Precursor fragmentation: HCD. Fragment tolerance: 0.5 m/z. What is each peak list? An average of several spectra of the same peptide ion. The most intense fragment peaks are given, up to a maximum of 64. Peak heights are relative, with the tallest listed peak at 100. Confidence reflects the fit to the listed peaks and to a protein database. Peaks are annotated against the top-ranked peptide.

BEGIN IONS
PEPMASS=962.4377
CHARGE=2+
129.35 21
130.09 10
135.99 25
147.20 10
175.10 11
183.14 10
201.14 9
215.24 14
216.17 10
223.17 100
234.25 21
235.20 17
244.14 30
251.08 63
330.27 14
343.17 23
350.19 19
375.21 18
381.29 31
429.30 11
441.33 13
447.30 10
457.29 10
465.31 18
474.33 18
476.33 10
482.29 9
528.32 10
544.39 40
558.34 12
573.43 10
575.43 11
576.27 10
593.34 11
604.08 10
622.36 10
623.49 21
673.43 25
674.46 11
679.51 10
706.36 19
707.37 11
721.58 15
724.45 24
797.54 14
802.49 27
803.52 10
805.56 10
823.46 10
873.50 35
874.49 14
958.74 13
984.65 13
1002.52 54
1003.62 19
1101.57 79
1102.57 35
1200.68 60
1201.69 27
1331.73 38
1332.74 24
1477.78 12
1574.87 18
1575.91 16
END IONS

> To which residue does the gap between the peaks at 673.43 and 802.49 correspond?
A residue mass of 129.04, that of glutamate (E), matches the observed gap of 129.06.

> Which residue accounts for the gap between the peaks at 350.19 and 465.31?
The distance between the peaks is 115.12, which fits the residue mass of aspartate (D), 115.03.

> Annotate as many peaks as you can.
147.20 is y(1), 234.25 is y(2), 381.29 is y(3), 544.39 is y(4), 673.43 is y(5), 802.49 is y(6), 873.50 is y(7), 1002.52 is y(8), 1101.57 is y(9), 1200.68 is y(10), 1331.73 is y(11), 1574.87 is y(13), 251.08 is b(2), 350.19 is b(3), 465.31 is b(4), 593.34 is b(5), 724.45 is b(6), 823.46 is b(7), 130.09 is y(1)-NH3, 721.58 is y(12)-H2O(2+), 447.30 is b(4)-H2O, 575.43 is b(5)-H2O, 706.36 is b(6)-H2O, 805.56 is b(7)-H2O, 223.17 is a(2), 674.46 is y(5) iso1, 803.52 is y(6) iso1, 874.49 is y(7) iso1, 1003.62 is y(8) iso1, 1102.57 is y(9) iso1, 1201.69 is y(10) iso1, 1332.74 is y(11) iso1, 1575.91 is y(13) iso1

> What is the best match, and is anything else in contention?
SYVDQMVVEAEEYFSK - 99%

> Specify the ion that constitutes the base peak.
The annotation at m/z 223.17 is a(2), which stands for the first 2 residues (SY), charge 1+, minus CO.

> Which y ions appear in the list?
y1, y2, y3, y4, y5, y6, y7, y8, y9, y10, y11 and y13.